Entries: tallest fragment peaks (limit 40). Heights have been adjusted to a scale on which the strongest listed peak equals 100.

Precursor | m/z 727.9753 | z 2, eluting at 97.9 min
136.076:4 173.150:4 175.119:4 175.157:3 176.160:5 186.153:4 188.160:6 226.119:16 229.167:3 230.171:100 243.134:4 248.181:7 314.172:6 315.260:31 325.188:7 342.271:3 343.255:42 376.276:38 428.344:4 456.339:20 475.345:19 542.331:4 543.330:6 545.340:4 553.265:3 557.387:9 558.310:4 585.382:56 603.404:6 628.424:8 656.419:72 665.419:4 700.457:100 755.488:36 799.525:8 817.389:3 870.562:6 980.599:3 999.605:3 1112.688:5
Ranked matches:
- [+229.1629]-ILEAVPQVK[+229.1629] - 99%
Modifications: a TMT 6/10/11-plex tag on the N-terminus and a TMT 6/10/11-plex tag on K9 | Monoisotopic mass: 1453.9274 Da | Precursor error: +5.9 ppm | Cleavages seen: 8 of 8 | From protein: GMP reductase 1 (Gmpr, Q9DCZ1) | Residues: 116-124 | Taxon: Mus musculus | Observed mass: 1453.936 Da | Order not fixed by the main ion series: none
Peak identities: 226.119 int PQ | 230.171 intact tag | 243.134 int LE | 314.172 int LEA | 315.260 a1 | 325.188 int VPQ | 343.255 b1 | 376.276 y1 | 428.344 a2 | 456.339 b2 | 475.345 y2 | 557.387 a3 | 585.382 b3 | 603.404 y3 | 628.424 a4 | 656.419 b4 | 700.457 y4 | 755.488 b5 | 799.525 y5 | 870.562 y6 | 980.599 b7 | 999.605 y7 | 1112.688 y8

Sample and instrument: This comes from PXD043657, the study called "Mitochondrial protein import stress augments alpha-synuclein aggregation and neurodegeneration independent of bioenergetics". Taxonomy: Mus musculus. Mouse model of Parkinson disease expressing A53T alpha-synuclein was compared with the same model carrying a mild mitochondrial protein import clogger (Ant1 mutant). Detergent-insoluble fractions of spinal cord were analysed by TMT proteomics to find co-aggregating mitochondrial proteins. Experimental condition: material: spinal cord, Triton X-100 insoluble fraction; extract: 0.5% Triton X-100 insoluble fraction. Enzymatic digestion was performed using trypsin. The instrument was Orbitrap Fusion Lumos.